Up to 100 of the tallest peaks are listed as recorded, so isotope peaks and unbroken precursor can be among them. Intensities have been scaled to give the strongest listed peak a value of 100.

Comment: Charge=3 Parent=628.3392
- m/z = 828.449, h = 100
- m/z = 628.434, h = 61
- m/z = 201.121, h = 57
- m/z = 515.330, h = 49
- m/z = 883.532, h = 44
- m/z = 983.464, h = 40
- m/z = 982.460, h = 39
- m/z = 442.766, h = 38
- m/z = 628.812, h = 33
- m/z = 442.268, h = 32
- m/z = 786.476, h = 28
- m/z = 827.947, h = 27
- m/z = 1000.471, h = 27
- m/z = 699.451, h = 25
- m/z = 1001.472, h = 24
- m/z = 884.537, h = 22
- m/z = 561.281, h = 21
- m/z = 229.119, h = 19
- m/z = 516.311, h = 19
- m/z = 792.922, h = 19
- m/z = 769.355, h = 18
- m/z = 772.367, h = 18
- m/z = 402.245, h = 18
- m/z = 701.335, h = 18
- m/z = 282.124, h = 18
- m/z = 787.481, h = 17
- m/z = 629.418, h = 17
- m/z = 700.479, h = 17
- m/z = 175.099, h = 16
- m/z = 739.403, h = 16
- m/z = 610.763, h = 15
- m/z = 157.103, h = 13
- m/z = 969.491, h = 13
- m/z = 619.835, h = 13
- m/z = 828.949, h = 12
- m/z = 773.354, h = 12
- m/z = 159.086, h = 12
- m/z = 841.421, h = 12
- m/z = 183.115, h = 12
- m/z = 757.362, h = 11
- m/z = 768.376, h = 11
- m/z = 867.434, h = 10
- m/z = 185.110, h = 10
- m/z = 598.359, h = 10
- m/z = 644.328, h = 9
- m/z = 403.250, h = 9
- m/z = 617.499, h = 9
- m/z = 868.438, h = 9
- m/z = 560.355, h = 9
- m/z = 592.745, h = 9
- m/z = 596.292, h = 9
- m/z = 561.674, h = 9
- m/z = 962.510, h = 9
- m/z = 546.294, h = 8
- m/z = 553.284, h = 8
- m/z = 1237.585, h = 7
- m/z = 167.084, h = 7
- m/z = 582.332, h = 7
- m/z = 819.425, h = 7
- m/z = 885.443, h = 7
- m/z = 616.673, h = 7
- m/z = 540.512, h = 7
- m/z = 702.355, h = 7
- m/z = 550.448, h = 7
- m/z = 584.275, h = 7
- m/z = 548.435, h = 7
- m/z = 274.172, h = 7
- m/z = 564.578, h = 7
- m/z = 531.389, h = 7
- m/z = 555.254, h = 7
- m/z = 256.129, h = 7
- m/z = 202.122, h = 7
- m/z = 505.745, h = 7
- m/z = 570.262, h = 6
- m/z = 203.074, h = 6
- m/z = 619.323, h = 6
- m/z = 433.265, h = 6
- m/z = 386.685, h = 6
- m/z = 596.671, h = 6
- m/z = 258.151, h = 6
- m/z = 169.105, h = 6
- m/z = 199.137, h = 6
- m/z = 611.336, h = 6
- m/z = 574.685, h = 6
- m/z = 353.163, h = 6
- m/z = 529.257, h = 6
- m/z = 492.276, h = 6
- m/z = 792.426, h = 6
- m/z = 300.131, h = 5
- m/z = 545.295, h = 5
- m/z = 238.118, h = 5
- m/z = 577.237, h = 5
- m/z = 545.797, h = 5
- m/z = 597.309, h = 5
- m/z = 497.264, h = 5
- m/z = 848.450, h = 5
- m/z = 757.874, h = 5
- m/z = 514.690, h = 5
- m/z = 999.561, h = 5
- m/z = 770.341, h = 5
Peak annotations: y3 +QVR at 402.245, y4 +I at 515.330, y6 +AL at 699.451, y7 +S at 786.476, y8 +P at 883.532, y8 2+ at 442.268, y15 2+ at 792.426, y16 2+ +A at 827.947, b2 +EV at 229.119, b9 at 885.443, b10 +D at 1000.471, y8-H2O 2+ at 433.265, y16-NH3 2+ at 819.425, b8-NH3 at 769.355, b9-H2O at 867.434, b10-H2O at 982.460, b12-NH3 2+ at 584.275, b13-H2O at 1237.585, a2 at 201.121, internal PSA-H2O at 238.118, internal PSA at 256.129, y3 M+1 at 403.250, y7 M+1 at 787.481, b9-H2O M+1 at 868.438, y8 M+1 at 884.537, b10-H2O M+1 at 983.464, b10 M+1 at 1001.472
Shortlist:
1) EVAGSRGEVDPSALIQVR - 90%
Chemical formula: C79H135N25O28
Theoretical neutral mass: 1881.9908 Da
Intensity explained: 39%
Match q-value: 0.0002
From protein: GYF domain-containing protein (TGME49_298610, A0A125YK80)
Organism: Toxoplasma gondii

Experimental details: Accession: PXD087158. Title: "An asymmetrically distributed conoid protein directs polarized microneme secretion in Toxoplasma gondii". The material is from Toxoplasma gondii ME49. Biotinylated proteins enriched on streptavidin magnetic beads, separated by SDS-PAGE, in-gel reduced, alkylated and trypsin-digested; peptides analysed by LC-MS/MS on Orbitrap Astral and Orbitrap Eclipse. Experimental condition: extract: streptavidin enrichment of biotinylated proteins, in-gel tryptic digest. The digestion used trypsin.